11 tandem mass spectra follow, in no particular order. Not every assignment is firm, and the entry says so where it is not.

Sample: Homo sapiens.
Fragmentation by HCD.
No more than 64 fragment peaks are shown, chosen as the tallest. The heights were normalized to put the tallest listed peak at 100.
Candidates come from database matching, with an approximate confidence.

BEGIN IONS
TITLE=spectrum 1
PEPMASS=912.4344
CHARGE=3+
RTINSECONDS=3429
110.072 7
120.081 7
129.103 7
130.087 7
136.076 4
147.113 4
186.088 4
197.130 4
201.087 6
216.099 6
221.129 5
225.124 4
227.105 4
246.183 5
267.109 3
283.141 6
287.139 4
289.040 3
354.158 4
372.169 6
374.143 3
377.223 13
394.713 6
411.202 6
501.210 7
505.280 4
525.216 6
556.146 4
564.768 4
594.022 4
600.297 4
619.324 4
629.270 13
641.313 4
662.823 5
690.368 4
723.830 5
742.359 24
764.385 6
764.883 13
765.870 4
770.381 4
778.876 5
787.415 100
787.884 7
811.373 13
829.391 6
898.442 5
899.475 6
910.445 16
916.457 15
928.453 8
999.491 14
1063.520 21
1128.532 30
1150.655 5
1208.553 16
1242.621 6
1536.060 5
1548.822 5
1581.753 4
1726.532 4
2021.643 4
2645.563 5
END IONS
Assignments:
147.113: y1 +K
246.183: y2 +V
377.223: y3 +M
505.280: y4 +Q
619.324: y5 +N
690.368: y6 +A
787.415: y7 +P
916.457: y8 +E
1063.520: y9 +F
129.103: y1-H2O
130.087: y1-NH3
770.381: y7-NH3
898.442: y8-H2O
283.141: int PAN
411.202: int PANQ
641.313: int PANQMV
110.072: immonium H
120.081: immonium F
136.076: immonium Y
Best match: (+42.01)-YHEQLTVAEITNAC(+57.02)FEPANQMVK
Confidence: highly likely
Calculated monoisotopic mass: 2734.2731 Da
Order not shown by the fragments: Y1-C14

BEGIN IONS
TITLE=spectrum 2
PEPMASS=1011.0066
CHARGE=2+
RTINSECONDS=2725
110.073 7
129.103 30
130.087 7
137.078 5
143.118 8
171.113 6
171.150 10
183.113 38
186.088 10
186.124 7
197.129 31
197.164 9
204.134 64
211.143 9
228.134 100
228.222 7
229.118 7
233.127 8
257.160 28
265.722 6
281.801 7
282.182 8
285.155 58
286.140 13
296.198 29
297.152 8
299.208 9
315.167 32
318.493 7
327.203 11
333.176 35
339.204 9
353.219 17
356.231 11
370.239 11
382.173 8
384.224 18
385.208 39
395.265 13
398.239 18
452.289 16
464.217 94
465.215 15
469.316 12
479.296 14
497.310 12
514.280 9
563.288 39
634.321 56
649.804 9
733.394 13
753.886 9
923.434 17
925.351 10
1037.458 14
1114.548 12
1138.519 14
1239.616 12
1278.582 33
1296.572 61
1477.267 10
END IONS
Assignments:
204.134: y2 +GK
333.176: y3 +E
464.217: y4 +M
563.288: y5 +V
634.321: y6 +A
733.394: y7 +V
171.113: b2 +AV
327.203: b4 +VG
129.103: y1-H2O
130.087: y1-NH3
186.124: y2-H2O
315.167: y3-H2O
1278.582: y12-H2O
143.118: a2
299.208: a4
286.140: int GID
385.208: int VGID
Best match: AVVGIDLGTTNSC(+57.02)VAVMEGK
Confidence: highly likely
Calculated monoisotopic mass: 2019.9969 Da
Order not shown by the fragments: A1-V2, V3-G4, I5-C13, G19-K20

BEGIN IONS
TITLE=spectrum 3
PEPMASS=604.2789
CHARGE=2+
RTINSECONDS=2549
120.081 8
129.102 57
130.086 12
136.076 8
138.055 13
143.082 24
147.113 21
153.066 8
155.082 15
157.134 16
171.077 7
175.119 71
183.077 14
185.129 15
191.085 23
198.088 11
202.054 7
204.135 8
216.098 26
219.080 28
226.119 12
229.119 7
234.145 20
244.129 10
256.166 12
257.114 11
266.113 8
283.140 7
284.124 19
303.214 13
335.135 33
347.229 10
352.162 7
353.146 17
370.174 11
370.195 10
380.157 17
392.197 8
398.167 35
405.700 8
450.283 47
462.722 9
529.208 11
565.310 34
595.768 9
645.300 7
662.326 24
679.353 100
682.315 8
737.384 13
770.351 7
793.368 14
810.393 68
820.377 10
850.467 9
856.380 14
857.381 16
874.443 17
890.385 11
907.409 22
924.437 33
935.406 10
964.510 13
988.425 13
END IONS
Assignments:
175.119: y1 +R
303.214: y2 +K
450.283: y3 +F
565.310: y4 +D
679.353: y5 +N
810.393: y6 +M
405.700: y6²⁺
924.437: y7 +N
462.722: y7²⁺
183.077: b2 +(-17.03)-QA
284.124: b3 +T
398.167: b4 +N
529.208: b5 +M
662.326: y5-NH3
793.368: y6-NH3
907.409: y7-NH3
266.113: b3-H2O
380.157: b4-H2O
155.082: a2
370.174: a4
595.768: p-NH3²⁺
198.088: int TN-H2O
216.098: int TN
120.081: immonium F
Best match: (-17.03)-QATNMNDFKR
Confidence: almost certain
Calculated monoisotopic mass: 1206.5452 Da
Order not shown by the fragments: Q1-A2

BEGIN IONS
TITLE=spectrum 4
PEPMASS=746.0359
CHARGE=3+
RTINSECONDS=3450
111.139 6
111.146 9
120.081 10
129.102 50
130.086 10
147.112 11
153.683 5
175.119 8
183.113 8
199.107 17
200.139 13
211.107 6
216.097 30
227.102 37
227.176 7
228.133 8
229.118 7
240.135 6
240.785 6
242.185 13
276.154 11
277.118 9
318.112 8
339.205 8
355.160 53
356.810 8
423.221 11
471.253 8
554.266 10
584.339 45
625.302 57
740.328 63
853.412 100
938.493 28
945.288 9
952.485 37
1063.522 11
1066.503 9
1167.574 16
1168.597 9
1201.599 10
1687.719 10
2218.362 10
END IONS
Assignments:
147.112: y1 +K
276.154: y2 +E
423.221: y3 +F
554.266: y4 +M
625.302: y5 +A
740.328: y6 +D
853.412: y7 +L
952.485: y8 +V
129.102: y1-H2O
130.086: y1-NH3
318.112: int DAM
471.253: int DQKV
120.081: immonium F
Best match: VSPFRYYDQKVLDAMFEK
Confidence: highly likely
Calculated monoisotopic mass: 2235.1034 Da
Order not shown by the fragments: V1-K10

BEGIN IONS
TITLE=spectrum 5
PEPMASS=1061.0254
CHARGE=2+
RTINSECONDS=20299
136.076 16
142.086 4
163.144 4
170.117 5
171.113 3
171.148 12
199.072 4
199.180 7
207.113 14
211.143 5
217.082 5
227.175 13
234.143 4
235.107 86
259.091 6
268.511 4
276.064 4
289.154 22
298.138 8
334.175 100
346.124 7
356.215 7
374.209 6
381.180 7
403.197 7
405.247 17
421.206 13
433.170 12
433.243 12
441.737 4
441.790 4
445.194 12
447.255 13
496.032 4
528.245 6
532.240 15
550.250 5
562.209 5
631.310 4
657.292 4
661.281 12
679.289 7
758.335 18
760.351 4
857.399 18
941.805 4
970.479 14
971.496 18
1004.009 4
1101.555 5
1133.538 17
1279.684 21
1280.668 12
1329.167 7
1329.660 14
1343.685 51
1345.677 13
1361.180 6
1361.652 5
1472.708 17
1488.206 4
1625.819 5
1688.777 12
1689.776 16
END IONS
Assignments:
234.143: y2 +SK
381.180: y3 +M(+15.99)
528.245: y4 +F
657.292: y5 +E
758.335: y6 +T
857.399: y7 +V
970.479: y8 +I
1133.538: y9 +Y
1343.685: y11 +PI
1472.708: y12 +E
1688.777: y14 +SE
235.107: b2 +YA
334.175: b3 +V
433.243: b4 +V
1279.684: y11-CH4SO
631.310: b6-H2O
760.351: b7-H2O
1345.677: b12-H2O
207.113: a2
405.247: a4
171.113: int AV
199.072: int SE-H2O
211.143: int PI
217.082: int SE
259.091: int EE
346.124: int SEE
136.076: immonium Y
1689.776: y14 13C
Best match: YAVVSEEPIYIVTEFM(+15.99)SK
Confidence: almost certain
Calculated monoisotopic mass: 2120.0388 Da
Order not shown by the fragments: Y1-A2, S5-E6, P8-I9, S17-K18

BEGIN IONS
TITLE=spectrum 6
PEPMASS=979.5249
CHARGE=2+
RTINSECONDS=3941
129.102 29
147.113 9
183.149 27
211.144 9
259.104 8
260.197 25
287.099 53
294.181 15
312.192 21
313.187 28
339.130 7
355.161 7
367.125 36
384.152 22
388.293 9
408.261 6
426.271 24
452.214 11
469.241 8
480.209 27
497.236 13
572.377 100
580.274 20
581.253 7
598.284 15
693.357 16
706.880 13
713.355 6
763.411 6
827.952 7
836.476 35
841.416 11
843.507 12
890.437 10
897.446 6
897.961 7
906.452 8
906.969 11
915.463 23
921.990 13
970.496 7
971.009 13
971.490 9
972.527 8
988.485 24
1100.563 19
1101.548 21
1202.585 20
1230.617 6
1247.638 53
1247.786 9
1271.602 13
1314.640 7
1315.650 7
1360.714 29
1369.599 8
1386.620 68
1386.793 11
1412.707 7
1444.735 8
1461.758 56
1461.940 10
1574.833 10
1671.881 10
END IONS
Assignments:
147.113: y1 +K
260.197: y2 +I
388.293: y3 +K
572.377: y5 +PS
843.507: y7 +RD
836.476: y14²⁺
287.099: b3 +N(+0.98)GN
384.152: b4 +P
497.236: b5 +I
598.284: b6 +T
129.102: y1-H2O
367.125: b4-NH3
480.209: b5-NH3
580.274: b6-H2O
581.253: b6-NH3
693.357: b7-H2O
841.416: b8-NH3
897.961: b16-NH3²⁺
259.104: a3
469.241: a5
971.009: p-NH3²⁺
183.149: int PI-CO
211.144: int PI
294.181: int PIT-H2O
312.192: int PIT
313.187: int PSK
426.271: int PSKI
Best match: N(+0.98)GNPITIFQERDPSKIK
Confidence: more likely than not
Not ruled out: NGN(+0.98)PITIFQERDPSKIK [less likely]
The peaks do not settle the modification site.

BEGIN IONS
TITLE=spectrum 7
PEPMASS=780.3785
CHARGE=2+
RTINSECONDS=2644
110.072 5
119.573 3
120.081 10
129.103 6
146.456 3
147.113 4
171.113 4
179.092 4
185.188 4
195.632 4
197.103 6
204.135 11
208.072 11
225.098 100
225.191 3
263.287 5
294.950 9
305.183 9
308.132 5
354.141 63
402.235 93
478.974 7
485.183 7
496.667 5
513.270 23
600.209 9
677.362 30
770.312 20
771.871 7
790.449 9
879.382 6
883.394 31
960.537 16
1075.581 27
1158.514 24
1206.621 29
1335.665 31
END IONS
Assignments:
147.113: y1 +K
204.135: y2 +G
305.183: y3 +T
402.235: y4 +P
677.362: y6 +FQ
790.449: y7 +I
1075.581: y10 +DGL
1206.621: y11 +M
1335.665: y12 +E
225.098: b2 +SH
354.141: b3 +E
485.183: b4 +M
600.209: b5 +D
770.312: b7 +GL
883.394: b8 +I
129.103: y1-H2O
513.270: y5-NH3
197.103: a2
771.871: p-NH3²⁺
171.113: int GL
110.072: immonium H
120.081: immonium F
Best match: SHEMDGLIFQPTGK
Confidence: almost certain
Calculated monoisotopic mass: 1558.7450 Da
Order not shown by the fragments: S1-H2, G6-L7, F9-Q10

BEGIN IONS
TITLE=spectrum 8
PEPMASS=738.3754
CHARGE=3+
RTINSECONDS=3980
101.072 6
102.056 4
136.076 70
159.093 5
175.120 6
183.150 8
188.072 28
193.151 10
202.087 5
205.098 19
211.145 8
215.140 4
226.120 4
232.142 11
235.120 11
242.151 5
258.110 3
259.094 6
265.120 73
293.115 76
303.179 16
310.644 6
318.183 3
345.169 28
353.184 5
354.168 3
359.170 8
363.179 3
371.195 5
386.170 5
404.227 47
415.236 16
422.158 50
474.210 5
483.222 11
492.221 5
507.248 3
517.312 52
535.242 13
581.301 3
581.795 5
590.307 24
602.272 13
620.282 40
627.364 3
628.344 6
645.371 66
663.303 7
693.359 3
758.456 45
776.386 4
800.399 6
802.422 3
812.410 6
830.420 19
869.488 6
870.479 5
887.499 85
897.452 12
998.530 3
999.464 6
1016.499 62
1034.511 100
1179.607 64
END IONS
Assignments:
175.120: y1 +R
232.142: y2 +G
303.179: y3 +A
404.227: y4 +T
517.312: y5 +I
645.371: y6 +Q
758.456: y7 +L
887.499: y8 +E
1179.607: y10 +YQ(+0.98)
590.307: y10²⁺
627.364: y6-H2O
628.344: y6-NH3
869.488: y8-H2O
870.479: y8-NH3
998.530: y9-H2O
581.301: y10-H2O²⁺
581.795: y10-NH3²⁺
102.056: a1
215.140: int IT
242.151: int LQ
259.094: int Q(+0.98)E
265.120: int YQ(+0.98)-CO
293.115: int YQ(+0.98)
353.184: int ELQ-H2O
371.195: int ELQ
422.158: int YQ(+0.98)E
535.242: int YQ(+0.98)EL
101.072: immonium Q
136.076: immonium Y
Best match: EAEALYQTKYQ(+0.98)ELQITAGR
Confidence: almost certain
Calculated monoisotopic mass: 2212.1012 Da
Order not shown by the fragments: E1-K9, Y10-Q11

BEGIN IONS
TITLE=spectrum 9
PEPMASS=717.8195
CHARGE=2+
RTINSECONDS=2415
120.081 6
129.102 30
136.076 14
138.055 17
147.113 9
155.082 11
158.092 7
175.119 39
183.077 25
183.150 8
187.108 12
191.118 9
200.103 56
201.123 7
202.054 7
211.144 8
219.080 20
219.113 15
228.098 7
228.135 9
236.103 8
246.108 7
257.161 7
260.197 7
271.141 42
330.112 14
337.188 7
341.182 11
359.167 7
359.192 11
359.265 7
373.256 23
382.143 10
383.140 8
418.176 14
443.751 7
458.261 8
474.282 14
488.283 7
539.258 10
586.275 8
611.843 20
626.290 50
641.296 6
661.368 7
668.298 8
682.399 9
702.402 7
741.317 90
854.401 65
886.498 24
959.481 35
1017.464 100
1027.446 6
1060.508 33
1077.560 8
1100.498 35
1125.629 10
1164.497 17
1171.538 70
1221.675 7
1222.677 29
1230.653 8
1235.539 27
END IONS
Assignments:
175.119: y1 +R
539.258: y4 +YNS
626.290: y5 +S
741.317: y6 +D
854.401: y7 +I
1017.464: y8 +Y
1164.497: y9 +M(+15.99)
1235.539: y10 +A
200.103: b2 +AQ
271.141: b3 +A
418.176: b4 +M(+15.99)
158.092: y1-NH3
359.167: y3-NH3
1100.498: y9-CH4SO
1171.538: y10-CH4SO
183.077: b2-NH3
219.080: int AM(+15.99)
382.143: int AM(+15.99)Y
136.076: immonium Y
Best match: AQAM(+15.99)YIDSYNSR
Confidence: almost certain
Calculated monoisotopic mass: 1433.6245 Da
Order not shown by the fragments: A1-Q2, Y9-S11
Looks chimeric with: AFVRPSGTEDVVR (2+, m/z 716.88): b2 219.113, y3 373.256, b4 474.282, y4 488.283, y9 959.481, b10 1060.508

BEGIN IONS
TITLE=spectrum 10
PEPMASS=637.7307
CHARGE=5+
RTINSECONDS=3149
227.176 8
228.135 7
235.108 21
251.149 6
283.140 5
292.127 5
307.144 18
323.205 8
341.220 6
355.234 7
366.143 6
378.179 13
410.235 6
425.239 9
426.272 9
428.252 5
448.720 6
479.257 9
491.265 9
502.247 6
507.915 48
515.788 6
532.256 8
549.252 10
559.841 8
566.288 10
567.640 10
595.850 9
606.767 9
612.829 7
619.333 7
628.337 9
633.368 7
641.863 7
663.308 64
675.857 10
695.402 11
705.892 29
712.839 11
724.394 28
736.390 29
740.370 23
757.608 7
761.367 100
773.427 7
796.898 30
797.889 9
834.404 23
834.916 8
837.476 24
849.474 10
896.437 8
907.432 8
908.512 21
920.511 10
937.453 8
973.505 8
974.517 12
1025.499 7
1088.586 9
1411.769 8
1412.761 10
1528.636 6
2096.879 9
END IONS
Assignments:
307.144: y2 +C(+57.02)K
378.179: y3 +A
491.265: y4 +I
937.453: y8
549.252: y9²⁺ +C(+57.02)
606.767: y10²⁺ +D
663.308: y11²⁺ +L
712.839: y12²⁺ +V
761.367: y13²⁺ +P
507.915: y13³⁺
796.898: y14²⁺ +A
228.135: b2 +QV
341.220: b3 +I
323.205: b3-H2O
641.863: b12-H2O²⁺
1411.769: b14-NH3
705.892: b14-H2O²⁺
227.176: int II
235.108: int YA
251.149: int HI
283.140: int PGQ
292.127: int AGY
425.239: int PVLD
1412.761: b14-NH3 13C
Best match: QVIILNHPGQISAGYAPVLDC(+57.02)HTAHIAC(+57.02)K picked at isotope +1
Confidence: more likely than not
Not ruled out: QVIILN(+0.98)HPGQISAGYAPVLDC(+57.02)HTAHIAC(+57.02)K [less likely]
Either deamidation, or the instrument picked a heavier isotope.

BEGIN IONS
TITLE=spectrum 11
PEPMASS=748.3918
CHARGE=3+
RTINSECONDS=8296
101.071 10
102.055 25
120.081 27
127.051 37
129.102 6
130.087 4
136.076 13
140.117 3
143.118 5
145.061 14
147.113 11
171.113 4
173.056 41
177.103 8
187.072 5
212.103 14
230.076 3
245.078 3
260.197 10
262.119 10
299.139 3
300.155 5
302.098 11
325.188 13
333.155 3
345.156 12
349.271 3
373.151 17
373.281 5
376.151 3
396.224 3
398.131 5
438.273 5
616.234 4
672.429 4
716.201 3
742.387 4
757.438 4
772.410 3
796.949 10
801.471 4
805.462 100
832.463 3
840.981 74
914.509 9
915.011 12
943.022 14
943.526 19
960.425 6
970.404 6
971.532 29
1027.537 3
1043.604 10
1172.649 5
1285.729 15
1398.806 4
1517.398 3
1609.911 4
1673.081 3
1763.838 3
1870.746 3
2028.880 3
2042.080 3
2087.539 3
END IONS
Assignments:
147.113: y1 +K
260.197: y2 +L
373.281: y3 +L
672.429: y6 +GLE
801.471: y7 +E
1043.604: y9 +NK
1172.649: y10 +E
1285.729: y11 +L
1398.806: y12 +I
1609.911: y14 +PN
805.462: y14²⁺
840.981: y15²⁺ +A
914.509: y16²⁺ +F
943.022: y17²⁺ +G
971.532: y18²⁺ +G
173.056: b2 +GD
302.098: b3 +E
129.102: y1-H2O
130.087: y1-NH3
796.949: y14-NH3²⁺
832.463: y15-NH3²⁺
1027.537: y19-NH3²⁺
398.131: b5-H2O
616.234: b7-H2O
145.061: a2
742.387: p-H2O³⁺
143.118: int GL-CO
171.113: int GL
187.072: int EG
212.103: int PN
245.078: int DE
262.119: int GGF
300.155: int EGL
325.188: int PNI
333.155: int GGFA
396.224: int APNI
438.273: int PNIL
102.055: immonium E
120.081: immonium F
915.011: y16²⁺ 13C
943.526: y17²⁺ 13C
Best match: GDEGGFAPNILENKEGLELLK
Confidence: almost certain
Calculated monoisotopic mass: 2242.1481 Da
Order not shown by the fragments: G1-D2, P8-N9, N13-K14, G16-E18